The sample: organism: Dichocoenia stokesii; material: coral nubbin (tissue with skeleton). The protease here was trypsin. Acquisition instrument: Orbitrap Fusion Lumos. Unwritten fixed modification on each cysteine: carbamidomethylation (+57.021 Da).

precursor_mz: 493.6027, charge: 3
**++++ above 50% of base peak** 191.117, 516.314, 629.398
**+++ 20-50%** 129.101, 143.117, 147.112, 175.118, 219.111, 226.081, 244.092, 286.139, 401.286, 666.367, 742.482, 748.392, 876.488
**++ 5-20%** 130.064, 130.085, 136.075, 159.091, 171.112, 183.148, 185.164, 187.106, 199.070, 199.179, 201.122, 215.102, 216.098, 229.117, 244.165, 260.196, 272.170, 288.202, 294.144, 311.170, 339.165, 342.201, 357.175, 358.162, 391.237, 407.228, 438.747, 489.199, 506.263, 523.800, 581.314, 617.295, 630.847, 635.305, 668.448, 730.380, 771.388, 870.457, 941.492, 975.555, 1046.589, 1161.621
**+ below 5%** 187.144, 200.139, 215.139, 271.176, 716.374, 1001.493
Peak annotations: 147.112 -> y1+, 260.196 -> y2+, 391.237 -> y3+, 506.263 -> y4+, 635.305 -> y5+, 748.392 -> y6+, 876.488 -> y7+, 438.747 -> y7++, 975.555 -> y8+, 1046.589 -> y9+, 523.800 -> y9++, 1161.621 -> y10+, 581.314 -> y10++, 630.847 -> y11++, 666.367 -> y12++, 219.111 -> b2+, 129.101 -> y1-H2O+, 130.085 -> y1-NH3+, 617.295 -> y5-H2O+, 730.380 -> y6-H2O+, 191.117 -> a2+, 286.139 -> int. AVD, 357.175 -> int. AVDA, 358.162 -> int. LED, 489.199 -> int. LEDM
Best candidate: FAVDAVKLEDMIK - 99%
Modified residues: none; Molecular formula: C67H111N15O20S; Theoretical neutral mass: 1477.7851 Da; Matched intensity: 44%; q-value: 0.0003; Measured neutral mass: 1477.786 Da; Stretches of unproven order: none